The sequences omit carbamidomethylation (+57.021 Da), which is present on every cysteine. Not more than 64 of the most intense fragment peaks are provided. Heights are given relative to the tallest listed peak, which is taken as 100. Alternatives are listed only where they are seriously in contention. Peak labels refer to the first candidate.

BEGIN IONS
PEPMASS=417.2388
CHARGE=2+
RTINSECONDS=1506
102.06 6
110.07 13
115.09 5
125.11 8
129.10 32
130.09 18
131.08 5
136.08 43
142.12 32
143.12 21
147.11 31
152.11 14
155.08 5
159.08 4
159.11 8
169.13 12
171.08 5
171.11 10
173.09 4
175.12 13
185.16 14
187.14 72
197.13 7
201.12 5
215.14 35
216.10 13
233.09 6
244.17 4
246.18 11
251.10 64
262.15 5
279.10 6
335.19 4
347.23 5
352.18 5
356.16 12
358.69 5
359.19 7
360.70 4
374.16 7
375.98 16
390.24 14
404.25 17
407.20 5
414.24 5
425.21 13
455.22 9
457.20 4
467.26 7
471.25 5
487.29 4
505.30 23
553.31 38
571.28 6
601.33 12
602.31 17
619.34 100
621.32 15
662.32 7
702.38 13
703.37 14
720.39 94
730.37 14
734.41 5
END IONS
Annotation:
- y(1) +K, 147.11
- y(2) +V, 246.18
- y(3) +T, 347.23
- y(4) +G, 404.25
- y(5) +T, 505.30
- y(6) +N, 619.34
- y(7) +T, 720.39
- y(7) 2+, 360.70
- b(2) +LT, 215.14
- y(1)-H2O, 129.10
- y(1)-NH3, 130.09
- y(5)-H2O, 487.29
- y(6)-H2O, 601.33
- y(6)-NH3, 602.31
- y(7)-H2O, 702.38
- y(7)-NH3 2+, 352.18
- b(2)-H2O, 197.13
- a(2), 187.14
- int(TG-CO), 131.08
- int(TG), 159.08
- int(TV), 201.12
- int(TN), 216.10
- int(TGTV), 359.19
- int(TNTG), 374.16
Peptide: LTNTGTVK, very high
Formula: C35H64N10O13; Monoisotopic mass: 832.4654 Da; Mass error: -2.9 ppm; Bonds covered: 7 of 7; Measured neutral mass: 832.463 Da; Stretches of unproven order: none

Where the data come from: Sample origin: Homo sapiens. Sample conditions: material: colorectal tissue, microdissected cells (FFPE); clinical group: normal mucosa. Proteolytic enzyme: trypsin. Acquired with HCD fragmentation.